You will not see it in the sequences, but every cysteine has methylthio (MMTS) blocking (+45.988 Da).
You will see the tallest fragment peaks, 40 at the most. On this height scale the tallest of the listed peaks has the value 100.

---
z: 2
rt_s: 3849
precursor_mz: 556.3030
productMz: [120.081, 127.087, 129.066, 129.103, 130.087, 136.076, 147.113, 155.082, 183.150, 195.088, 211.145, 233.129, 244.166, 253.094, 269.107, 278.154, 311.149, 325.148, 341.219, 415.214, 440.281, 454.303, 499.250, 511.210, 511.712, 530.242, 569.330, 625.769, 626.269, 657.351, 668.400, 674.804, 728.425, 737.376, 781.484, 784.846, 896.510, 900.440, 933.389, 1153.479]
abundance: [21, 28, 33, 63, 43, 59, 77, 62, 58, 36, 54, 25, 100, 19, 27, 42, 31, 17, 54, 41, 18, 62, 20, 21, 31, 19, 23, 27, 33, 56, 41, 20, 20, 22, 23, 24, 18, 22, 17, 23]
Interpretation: AGSDLVDPLPK
Probability correct: 99%
PTMs: none; Formula: C49H82N12O17; Theoretical neutral mass: 1110.5921 Da; Explained intensity: 34%; Bonds covered: 8 of 10; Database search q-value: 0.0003; Order not shown by the fragments: A1-G2, P8-L9
Explained peaks: 147.113 y1+ +K, 244.166 y2+ +P, 454.303 y4+ +PL, 569.330 y5+ +D, 668.400 y6+ +V, 781.484 y7+ +L, 896.510 y8+ +D, 129.066 b2+ +AG, 129.103 y1-H2O+, 130.087 y1-NH3+

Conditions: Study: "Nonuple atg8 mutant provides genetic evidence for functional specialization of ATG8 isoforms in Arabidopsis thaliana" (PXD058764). The origin of the sample is Arabidopsis thaliana. Sample details: strain: Col-0; material: seedlings, 7-day-old; extract: streptavidin pull-down of biotinylated proteins, on-bead trypsin digest. Digested with trypsin. Run on Orbitrap Exploris 480, fragmented with HCD.